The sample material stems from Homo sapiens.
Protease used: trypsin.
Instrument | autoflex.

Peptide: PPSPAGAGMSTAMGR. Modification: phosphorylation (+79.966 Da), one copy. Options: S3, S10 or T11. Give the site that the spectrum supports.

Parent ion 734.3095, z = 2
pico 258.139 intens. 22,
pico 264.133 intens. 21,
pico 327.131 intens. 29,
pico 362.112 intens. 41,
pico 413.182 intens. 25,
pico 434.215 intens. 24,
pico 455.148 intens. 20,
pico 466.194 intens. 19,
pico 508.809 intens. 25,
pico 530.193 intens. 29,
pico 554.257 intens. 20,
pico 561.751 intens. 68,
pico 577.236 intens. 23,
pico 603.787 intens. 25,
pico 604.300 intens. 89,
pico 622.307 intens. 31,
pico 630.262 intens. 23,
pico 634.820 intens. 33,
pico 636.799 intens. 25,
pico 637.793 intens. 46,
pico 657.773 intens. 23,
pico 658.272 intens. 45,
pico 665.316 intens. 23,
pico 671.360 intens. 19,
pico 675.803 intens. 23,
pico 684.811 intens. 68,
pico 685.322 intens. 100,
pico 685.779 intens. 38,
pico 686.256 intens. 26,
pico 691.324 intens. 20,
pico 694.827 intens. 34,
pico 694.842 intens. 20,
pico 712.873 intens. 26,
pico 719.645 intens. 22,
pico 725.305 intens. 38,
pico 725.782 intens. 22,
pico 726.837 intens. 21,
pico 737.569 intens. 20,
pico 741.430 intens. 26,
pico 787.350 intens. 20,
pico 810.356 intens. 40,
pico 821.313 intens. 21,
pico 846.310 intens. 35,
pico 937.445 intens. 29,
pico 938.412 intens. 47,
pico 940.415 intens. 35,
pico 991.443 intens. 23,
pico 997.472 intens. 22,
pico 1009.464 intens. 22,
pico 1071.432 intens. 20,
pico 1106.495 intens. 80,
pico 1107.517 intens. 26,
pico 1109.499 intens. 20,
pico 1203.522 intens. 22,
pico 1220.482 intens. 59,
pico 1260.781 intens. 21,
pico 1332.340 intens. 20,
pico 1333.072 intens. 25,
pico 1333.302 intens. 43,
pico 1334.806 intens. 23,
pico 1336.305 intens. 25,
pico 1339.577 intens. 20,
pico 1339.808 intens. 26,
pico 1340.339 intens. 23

The modification is located at S3, i.e. PPS[Phospho]PAGAGMSTAMGR. Evidence: b(7)+ at 658.272, y(10)+ at 938.412 and y(12)+ at 1106.495. Fits S3. Does not fit S10. Judged by b(7)+ at 658.272, y(10)+ at 938.412 and y(12)+ at 1106.495, the fit is to S3 and not to T11.

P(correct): 99%
Assignments:
- y(4)+, 434.215
- y(6)+, 622.307
- y(8)+, 810.356
- y(10)+, 938.412
- y(11)+, 1009.464
- y(12)+, 1106.495
- y(14)++, 685.779
- b(3)+, 362.112
- b(5)+, 530.193
- b(7)+, 658.272
- b(9)+, 846.310
- y(11)-H2O+, 991.443
- y(14)-H3PO4++, 636.799
- b(3)-H3PO4+, 264.133
- a(7)+, 630.262
- parent-H3PO4++, 685.322
- parent-H2O++, 725.305
- parent-NH3++, 725.782